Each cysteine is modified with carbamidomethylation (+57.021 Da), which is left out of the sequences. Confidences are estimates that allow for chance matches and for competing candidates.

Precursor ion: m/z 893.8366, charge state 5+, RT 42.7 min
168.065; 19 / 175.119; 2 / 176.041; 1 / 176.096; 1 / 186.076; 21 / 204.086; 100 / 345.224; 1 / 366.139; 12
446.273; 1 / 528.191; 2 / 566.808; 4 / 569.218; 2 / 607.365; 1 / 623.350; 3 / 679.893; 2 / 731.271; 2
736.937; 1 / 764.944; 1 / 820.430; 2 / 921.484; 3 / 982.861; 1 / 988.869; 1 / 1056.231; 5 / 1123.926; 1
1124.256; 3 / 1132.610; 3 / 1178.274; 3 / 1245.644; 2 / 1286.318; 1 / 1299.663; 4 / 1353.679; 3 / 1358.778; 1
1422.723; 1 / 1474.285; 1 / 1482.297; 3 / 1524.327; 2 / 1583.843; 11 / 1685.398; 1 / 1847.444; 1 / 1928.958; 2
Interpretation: LSLHRPALEDLLLGSEAN[+1501.5553]LTCTLTGLR
P(correct): 0.90
Other contenders: nothing close
Molecular formula: C186H314N42O81S; Calculated monoisotopic mass: 4464.1463 Da; Mass error: +0.1 ppm; Backbone bonds with an ion: 10 of 26; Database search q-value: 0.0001; Neutral mass: 4464.147 Da; Order not shown by the fragments: L1-R5, P6-D10, L13-G14, S15-L19, C21-L23, G25-L26
Annotation: 204.086: HexNAc oxonium, 186.076: HexNAc-H2O oxonium, 168.065: HexNAc-2H2O oxonium, 366.139: HexHexNAc oxonium, 1583.843: Y1^2+, 1056.231: Y1^3+, 566.808: b10^2+, 1124.256: Y2^3+ iso1, 623.350: b11^2+, 1482.297: Y0^2+, 1132.610: b10, 921.484: y8, 679.893: b12^2+, 528.191: Hex2HexNAc oxonium, 175.119: y1, 820.430: y7, 345.224: y3, 1123.926: Y2^3+, 446.273: y4, 1847.444: Y4^2+, 764.944: b14^2+, 607.365: b5, 1358.778: b12

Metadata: Recorded for this sample: material: plasma. Proteolysis: trypsin. Fragmentation = HCD.